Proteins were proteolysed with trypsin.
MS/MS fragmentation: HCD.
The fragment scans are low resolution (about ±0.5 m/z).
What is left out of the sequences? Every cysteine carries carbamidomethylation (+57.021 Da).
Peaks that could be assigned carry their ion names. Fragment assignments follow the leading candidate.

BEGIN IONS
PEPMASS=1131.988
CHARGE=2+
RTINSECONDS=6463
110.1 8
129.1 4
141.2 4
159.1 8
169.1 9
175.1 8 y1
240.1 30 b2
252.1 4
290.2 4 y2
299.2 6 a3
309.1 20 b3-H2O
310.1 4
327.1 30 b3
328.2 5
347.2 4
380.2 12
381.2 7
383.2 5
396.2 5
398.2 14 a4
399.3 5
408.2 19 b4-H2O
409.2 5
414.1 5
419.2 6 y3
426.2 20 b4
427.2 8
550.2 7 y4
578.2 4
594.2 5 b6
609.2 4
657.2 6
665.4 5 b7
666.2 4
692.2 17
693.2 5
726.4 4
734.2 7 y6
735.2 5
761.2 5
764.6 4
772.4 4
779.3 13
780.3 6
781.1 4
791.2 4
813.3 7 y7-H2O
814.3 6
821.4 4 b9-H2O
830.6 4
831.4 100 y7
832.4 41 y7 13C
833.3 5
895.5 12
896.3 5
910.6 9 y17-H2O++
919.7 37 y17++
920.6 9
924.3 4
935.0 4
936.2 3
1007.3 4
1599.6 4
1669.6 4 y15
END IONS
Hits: {"(pyro)-QQSVPAASSYDSPMPPSMEDR": "99%"}
Calculated mass: 2261.9569 Da
Intensity explained: 60%
Neutral mass: 2261.961 Da
Residues the ladder does not order: Q1-Q2, P5-A6, S8-M14, P16-S17